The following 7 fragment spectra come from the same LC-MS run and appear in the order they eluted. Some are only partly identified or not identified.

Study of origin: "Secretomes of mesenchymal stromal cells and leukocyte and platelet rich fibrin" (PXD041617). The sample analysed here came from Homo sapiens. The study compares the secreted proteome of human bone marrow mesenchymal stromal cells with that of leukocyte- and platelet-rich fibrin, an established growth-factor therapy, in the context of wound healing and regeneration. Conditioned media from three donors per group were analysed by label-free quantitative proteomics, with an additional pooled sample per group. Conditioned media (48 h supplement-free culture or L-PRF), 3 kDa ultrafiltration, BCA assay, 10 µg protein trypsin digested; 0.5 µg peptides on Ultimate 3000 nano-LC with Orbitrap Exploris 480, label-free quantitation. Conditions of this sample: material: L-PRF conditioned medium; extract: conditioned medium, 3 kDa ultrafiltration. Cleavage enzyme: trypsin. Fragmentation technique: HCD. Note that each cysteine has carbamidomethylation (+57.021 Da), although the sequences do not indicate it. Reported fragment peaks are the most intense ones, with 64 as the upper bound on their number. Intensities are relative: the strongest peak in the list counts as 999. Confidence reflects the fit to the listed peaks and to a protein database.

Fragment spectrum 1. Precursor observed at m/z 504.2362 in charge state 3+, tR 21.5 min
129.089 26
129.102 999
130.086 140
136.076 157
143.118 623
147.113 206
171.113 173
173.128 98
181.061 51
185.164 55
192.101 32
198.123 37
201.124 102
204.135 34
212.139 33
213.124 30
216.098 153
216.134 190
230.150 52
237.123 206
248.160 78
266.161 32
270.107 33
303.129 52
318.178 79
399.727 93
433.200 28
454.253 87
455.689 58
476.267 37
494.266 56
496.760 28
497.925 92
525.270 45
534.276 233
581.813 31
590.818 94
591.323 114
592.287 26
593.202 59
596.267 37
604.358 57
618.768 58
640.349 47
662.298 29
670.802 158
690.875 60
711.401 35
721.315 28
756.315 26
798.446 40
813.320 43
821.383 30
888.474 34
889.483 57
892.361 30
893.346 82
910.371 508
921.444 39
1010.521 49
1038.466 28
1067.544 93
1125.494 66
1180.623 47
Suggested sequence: AVSQSKPGCYDNGK - 0.99
Bond coverage: 10 of 13
Matched peaks:
m/z 129.102: y1-18
m/z 130.086: y1-17
m/z 136.076: immonium Y
m/z 143.118: a2
m/z 147.113: y1
m/z 171.113: b2
m/z 198.123: int SK-18
m/z 204.135: y2
m/z 216.098: int SQ
m/z 216.134: int SK
m/z 230.150: a3
m/z 303.129: int SQS
m/z 318.178: y3
m/z 433.200: y4
m/z 455.689: y8^2+
m/z 593.202: int PGCYD
m/z 596.267: y5
m/z 618.768: y11-17^2+
m/z 670.802: y12^2+
m/z 813.320: y7
m/z 892.361: y8-18
m/z 893.346: y8-17
m/z 910.371: y8
m/z 1038.466: y9
m/z 1125.494: y10

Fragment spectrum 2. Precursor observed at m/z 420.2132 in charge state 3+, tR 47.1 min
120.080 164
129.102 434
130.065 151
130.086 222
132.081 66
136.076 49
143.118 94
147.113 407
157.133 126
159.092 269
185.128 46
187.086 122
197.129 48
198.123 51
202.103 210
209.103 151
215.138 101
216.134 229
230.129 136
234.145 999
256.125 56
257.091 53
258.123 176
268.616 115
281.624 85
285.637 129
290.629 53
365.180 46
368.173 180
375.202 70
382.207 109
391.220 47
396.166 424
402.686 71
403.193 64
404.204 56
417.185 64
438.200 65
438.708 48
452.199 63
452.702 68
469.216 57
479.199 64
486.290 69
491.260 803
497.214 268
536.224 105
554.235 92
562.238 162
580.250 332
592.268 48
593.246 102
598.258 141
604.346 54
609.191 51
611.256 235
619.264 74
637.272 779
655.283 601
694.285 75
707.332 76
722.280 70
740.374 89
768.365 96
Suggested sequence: [-18.0106]-EFHTTGLAWSK - 0.75
Matched peaks:
m/z 120.080: immonium F
m/z 129.102: y1-18
m/z 130.086: y1-17
m/z 147.113: y1
m/z 157.133: int LA-28
m/z 159.092: immonium W
m/z 185.128: int LA
m/z 202.103: y3-17^2+
m/z 216.134: y2-18
m/z 230.129: int AW-28
m/z 234.145: y2
m/z 258.123: int AW
m/z 290.629: b5-18^2+
m/z 368.173: a3
m/z 396.166: b3
m/z 403.193: y3-17
m/z 469.216: a4
m/z 479.199: b4-18
m/z 491.260: y4
m/z 497.214: b4
m/z 580.250: b5-18
m/z 598.258: b5
m/z 604.346: y5
m/z 637.272: b6-18
m/z 655.283: b6
m/z 740.374: a7
m/z 768.365: b7

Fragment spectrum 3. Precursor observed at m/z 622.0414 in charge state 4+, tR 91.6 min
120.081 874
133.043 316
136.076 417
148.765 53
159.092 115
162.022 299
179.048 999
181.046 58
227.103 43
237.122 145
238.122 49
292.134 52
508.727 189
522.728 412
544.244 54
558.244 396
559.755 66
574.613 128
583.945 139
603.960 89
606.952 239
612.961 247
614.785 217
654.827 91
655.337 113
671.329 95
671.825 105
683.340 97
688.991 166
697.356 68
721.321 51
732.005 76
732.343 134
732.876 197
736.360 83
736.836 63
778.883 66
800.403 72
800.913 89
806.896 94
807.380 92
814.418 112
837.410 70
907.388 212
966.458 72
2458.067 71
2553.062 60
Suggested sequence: RCEAFGWHAIIVDGHSVEELC - 0.99
Bond coverage: 12 of 20
Matched peaks:
m/z 120.081: immonium F
m/z 133.043: immonium C(cam)
m/z 159.092: immonium W
m/z 179.048: y1
m/z 292.134: y2
m/z 522.728: b8^2+
m/z 558.244: b9^2+
m/z 583.945: b15^3+
m/z 612.961: b16^3+
m/z 614.785: b10^2+
m/z 671.329: b11^2+
m/z 671.825: b11^2+ iso1
m/z 688.991: b18^3+
m/z 721.321: b6
m/z 732.005: b19^3+
m/z 732.343: b19^3+ iso1
m/z 806.896: b14^2+
m/z 907.388: b7

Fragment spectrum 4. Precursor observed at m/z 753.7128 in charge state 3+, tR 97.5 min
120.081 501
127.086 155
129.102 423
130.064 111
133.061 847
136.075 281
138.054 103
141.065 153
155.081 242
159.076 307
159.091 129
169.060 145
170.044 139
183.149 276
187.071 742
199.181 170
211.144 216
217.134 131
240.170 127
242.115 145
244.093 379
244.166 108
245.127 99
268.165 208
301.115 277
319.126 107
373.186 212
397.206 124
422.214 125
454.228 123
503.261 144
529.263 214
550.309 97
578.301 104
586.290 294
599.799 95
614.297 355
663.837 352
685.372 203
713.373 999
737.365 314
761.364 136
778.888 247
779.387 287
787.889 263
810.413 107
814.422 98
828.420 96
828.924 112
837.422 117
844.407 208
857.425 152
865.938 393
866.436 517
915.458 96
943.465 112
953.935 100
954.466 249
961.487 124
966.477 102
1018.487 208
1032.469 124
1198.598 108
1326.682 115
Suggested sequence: YKGQHVPGSPFQFTVGPLGEGG - 0.99
Bond coverage: 12 of 21
Matched peaks:
m/z 120.081: immonium F
m/z 127.086: int PG-28
m/z 133.061: y2
m/z 136.075: immonium Y
m/z 155.081: int PG
m/z 159.076: int GE-28
m/z 169.060: int GE-18
m/z 183.149: int PL-28
m/z 187.071: int GE
m/z 211.144: int PL
m/z 217.134: int PF-28
m/z 242.115: int PGS
m/z 244.093: y3-18
m/z 245.127: int PF
m/z 268.165: int GPL
m/z 301.115: y4-18
m/z 319.126: y4
m/z 373.186: int PFQ
m/z 397.206: b7-17^2+
m/z 422.214: int GQHV
m/z 454.228: int PLGEG
m/z 529.263: y6
m/z 586.290: y7
m/z 599.799: b11^2+
m/z 614.297: b5
m/z 663.837: b12^2+
m/z 713.373: b6
m/z 737.365: b13^2+
m/z 778.888: b14-18^2+
m/z 779.387: b14-17^2+
m/z 787.889: b14^2+
m/z 810.413: b7
m/z 828.420: b15-18^2+
m/z 828.924: b15-17^2+
m/z 837.422: b15^2+
m/z 857.425: b16-17^2+
m/z 865.938: b16^2+
m/z 866.436: b16^2+ iso1
m/z 915.458: y10-18
m/z 954.466: b9
m/z 1198.598: b11
m/z 1326.682: b12

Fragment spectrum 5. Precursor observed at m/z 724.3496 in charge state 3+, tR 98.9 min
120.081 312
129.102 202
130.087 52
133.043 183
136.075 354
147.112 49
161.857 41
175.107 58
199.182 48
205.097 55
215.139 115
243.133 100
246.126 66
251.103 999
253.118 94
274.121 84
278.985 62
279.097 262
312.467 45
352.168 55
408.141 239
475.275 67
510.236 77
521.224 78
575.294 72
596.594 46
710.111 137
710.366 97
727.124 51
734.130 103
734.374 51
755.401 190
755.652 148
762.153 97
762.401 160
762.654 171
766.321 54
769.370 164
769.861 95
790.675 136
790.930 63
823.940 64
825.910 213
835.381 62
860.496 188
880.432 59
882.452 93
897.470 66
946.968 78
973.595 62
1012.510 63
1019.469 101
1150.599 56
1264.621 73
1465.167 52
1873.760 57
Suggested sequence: DYELLCLDGTRKPVEEYA - 0.90
Bond coverage: 7 of 17
Matched peaks:
m/z 133.043: immonium C(cam)
m/z 136.075: immonium Y
m/z 251.103: a2
m/z 253.118: y2
m/z 279.097: b2
m/z 408.141: b3
m/z 521.224: b4
m/z 575.294: y10^2+
m/z 769.370: y13^2+
m/z 825.910: y14^2+
m/z 882.452: y15^2+
m/z 946.968: y16^2+
m/z 1264.621: y11

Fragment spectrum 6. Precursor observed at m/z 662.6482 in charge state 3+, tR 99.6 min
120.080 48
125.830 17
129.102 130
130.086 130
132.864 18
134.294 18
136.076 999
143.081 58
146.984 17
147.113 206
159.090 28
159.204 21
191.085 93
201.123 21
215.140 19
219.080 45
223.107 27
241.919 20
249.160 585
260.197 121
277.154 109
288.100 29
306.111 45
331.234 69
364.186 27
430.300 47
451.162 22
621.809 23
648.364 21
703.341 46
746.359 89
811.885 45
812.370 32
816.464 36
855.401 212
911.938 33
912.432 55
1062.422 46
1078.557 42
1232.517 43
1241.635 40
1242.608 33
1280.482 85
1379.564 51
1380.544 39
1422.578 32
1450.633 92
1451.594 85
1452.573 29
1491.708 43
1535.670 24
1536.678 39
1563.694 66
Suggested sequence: YLSMSYYFDRDDVALK - 0.99
Bond coverage: 11 of 15
Matched peaks:
m/z 120.080: immonium F
m/z 129.102: y1-18
m/z 130.086: y1-17
m/z 136.076: immonium Y
m/z 147.113: y1
m/z 191.085: int SM-28
m/z 201.123: int LS
m/z 219.080: int SM
m/z 249.160: a2
m/z 260.197: y2
m/z 277.154: b2
m/z 288.100: int SMS-18
m/z 306.111: int SMS
m/z 331.234: y3
m/z 364.186: b3
m/z 430.300: y4
m/z 746.359: y12^2+
m/z 811.885: y13^2+
m/z 816.464: y7
m/z 855.401: y14^2+
m/z 911.938: y15^2+
m/z 912.432: y15^2+ iso1
m/z 1078.557: y9
m/z 1241.635: y10
m/z 1491.708: y12

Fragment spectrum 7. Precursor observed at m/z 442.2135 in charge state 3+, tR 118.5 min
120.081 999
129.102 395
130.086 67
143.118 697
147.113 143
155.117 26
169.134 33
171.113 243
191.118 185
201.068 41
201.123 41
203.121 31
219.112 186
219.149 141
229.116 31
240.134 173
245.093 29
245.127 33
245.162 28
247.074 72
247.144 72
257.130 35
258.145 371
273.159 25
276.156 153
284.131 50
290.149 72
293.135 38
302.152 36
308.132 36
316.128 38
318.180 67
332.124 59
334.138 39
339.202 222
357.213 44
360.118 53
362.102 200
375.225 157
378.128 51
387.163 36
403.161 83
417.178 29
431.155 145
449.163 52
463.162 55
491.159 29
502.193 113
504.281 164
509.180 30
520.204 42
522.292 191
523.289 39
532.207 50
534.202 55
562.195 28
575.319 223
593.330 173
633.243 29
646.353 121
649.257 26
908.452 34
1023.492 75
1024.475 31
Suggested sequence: no confident match